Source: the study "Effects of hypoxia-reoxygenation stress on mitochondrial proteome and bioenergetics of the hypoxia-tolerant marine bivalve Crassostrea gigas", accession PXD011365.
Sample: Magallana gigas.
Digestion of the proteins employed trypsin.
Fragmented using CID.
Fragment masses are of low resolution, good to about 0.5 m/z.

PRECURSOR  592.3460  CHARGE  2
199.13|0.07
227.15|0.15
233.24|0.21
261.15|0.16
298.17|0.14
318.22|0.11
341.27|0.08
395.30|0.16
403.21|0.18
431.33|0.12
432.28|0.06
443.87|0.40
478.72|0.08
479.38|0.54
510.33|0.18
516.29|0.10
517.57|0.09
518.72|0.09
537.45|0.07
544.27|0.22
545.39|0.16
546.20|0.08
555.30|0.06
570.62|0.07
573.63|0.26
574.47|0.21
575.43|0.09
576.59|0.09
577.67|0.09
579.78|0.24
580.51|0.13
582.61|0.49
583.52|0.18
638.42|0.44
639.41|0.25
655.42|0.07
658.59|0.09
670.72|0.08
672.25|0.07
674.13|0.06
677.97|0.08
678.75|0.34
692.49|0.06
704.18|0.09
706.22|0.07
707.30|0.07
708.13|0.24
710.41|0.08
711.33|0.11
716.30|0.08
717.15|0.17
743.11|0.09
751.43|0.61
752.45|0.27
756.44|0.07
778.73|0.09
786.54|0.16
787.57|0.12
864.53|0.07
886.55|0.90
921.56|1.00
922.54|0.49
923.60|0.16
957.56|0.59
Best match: ILAPMLAEAVR, 0.99
Modified residues: none
Elemental formula: C53H94N14O14S
Calculated mass: 1182.6795 Da
Error: -1.7 ppm
Share of listed intensity explained: 26%
Backbone bonds with an ion: 5 of 10
Precursor neutral mass: 1182.677 Da
Residues the ladder does not order: L6-A7, E8-R11
Fragment matches: a2 (199.13); b2 (227.15); b3 (298.17); b4 (395.30); y8++ (443.87); y9++ (479.38); y6 (658.59); b7-H2O (692.49); b7 (710.41); y8 (886.55); y9 (957.56)